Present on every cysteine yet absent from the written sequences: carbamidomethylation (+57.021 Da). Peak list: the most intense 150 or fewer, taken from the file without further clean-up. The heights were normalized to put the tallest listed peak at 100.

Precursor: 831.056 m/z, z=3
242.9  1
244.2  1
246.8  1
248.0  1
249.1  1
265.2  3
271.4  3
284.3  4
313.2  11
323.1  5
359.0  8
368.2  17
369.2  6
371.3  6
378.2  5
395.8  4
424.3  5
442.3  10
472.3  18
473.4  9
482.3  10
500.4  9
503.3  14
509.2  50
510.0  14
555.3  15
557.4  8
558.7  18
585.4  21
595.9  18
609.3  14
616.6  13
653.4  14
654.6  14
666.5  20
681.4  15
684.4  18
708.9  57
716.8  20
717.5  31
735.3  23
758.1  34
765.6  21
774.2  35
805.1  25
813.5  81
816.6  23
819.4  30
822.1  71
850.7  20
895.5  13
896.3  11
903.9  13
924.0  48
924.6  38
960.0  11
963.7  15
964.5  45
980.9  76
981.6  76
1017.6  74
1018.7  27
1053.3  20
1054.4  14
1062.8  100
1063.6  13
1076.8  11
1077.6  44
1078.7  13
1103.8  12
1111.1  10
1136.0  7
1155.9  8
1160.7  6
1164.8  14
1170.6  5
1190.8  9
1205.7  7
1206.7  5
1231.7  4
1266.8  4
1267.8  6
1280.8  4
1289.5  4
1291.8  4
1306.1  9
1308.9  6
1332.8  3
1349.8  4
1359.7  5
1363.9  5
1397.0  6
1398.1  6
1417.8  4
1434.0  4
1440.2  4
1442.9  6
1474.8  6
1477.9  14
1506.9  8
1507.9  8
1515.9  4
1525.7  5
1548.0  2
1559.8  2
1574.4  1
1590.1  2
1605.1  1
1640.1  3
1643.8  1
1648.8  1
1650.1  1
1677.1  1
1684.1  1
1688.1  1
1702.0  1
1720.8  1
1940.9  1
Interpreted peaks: 313.2 -> y3; 442.3 -> y4; 555.3 -> y5; 1017.6 -> y9; 509.2 -> y9 2+; 666.5 -> y12 2+; 716.8 -> y13 2+; 774.2 -> y14 2+; 895.5 -> y16 2+; 924.0 -> y17 2+; 980.9 -> y18 2+; 1062.8 -> y19 2+; 708.9 -> y19 3+; 1136.0 -> y20 2+; 758.1 -> y20 3+; 1164.8 -> y21 2+; 368.2 -> b3; 1474.8 -> b13; 850.7 -> b15 2+; 424.3 -> y4-H2O; 684.4 -> b6-H2O; 960.0 -> b17-H2O 2+; 503.3 -> a4; 654.6 -> y6 or y18 3+; 1018.7 -> y9 isotope
Top hit: YGFYNGNENTTNVPEHVIEAGR[Label:13C(6)15N(4)] (99%)
Mods: a heavy SILAC label on R22
Calculated mass: 2490.1439 Da
Share of listed intensity explained: 41%
Bond coverage: 14 of 21
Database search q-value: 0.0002
Source protein: Uncharacterized protein (NWMN_2036, A0A0H3K9T3)
Residues: 249-270
Species: Staphylococcus aureus

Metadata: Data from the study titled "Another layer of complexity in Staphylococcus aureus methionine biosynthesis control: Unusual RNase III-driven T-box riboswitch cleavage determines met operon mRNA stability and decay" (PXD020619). Sample species: Staphylococcus aureus subsp. aureus str. Newman. The sample: strain: Newman; material: cells; medium: chemically defined medium without methionine; treatment: methionine addition after methionine deprivation; dose: 10 mM methionine. Protein cleavage by trypsin. Fragment tolerance: 0.5 m/z.